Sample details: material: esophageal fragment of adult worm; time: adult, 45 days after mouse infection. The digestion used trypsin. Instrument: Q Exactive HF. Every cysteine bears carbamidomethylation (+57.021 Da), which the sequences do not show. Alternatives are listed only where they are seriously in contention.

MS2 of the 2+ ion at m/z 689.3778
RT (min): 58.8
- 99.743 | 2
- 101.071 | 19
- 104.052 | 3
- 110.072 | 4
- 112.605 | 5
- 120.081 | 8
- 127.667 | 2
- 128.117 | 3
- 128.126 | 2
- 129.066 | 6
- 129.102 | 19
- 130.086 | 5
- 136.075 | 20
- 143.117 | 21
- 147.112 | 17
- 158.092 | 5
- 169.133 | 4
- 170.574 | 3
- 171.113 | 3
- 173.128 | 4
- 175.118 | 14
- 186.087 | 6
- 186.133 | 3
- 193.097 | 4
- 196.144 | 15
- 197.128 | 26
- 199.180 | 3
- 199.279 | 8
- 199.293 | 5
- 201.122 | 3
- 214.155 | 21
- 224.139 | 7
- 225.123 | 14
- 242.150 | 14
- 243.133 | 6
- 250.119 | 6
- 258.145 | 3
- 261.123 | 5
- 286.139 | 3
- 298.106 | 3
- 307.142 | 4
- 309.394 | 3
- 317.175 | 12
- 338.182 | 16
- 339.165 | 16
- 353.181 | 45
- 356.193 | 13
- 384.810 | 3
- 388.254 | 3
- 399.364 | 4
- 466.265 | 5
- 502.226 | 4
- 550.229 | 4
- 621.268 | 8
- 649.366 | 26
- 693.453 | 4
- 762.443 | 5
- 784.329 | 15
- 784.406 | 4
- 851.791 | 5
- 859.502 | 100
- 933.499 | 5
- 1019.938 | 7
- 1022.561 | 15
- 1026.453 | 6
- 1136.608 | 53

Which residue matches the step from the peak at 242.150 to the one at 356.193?
With a residue mass of 114.043, asparagine (N) matches the gap of 114.043.

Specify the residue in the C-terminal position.
The residue is arginine (R).

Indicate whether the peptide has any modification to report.
No reportable modification.

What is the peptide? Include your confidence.
QINYPLPYITR
ID confidence: 0.99
Other contenders: none

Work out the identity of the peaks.
859.50 y7 | 1136.61 y9 | 649.37 y5 | 214.16 a2 | 136.08 Y immonium | 101.07 a1 | 339.17 b3-NH3 | 338.18 b3-H2O | 1022.56 y8 | 242.15 b2 | 175.12 y1 | 225.12 b2-NH3 | 356.19 b3 | 224.14 b2-H2O | 158.09 y1-NH3 | 261.12 int YP | 762.44 y6 | 502.23 b4-NH3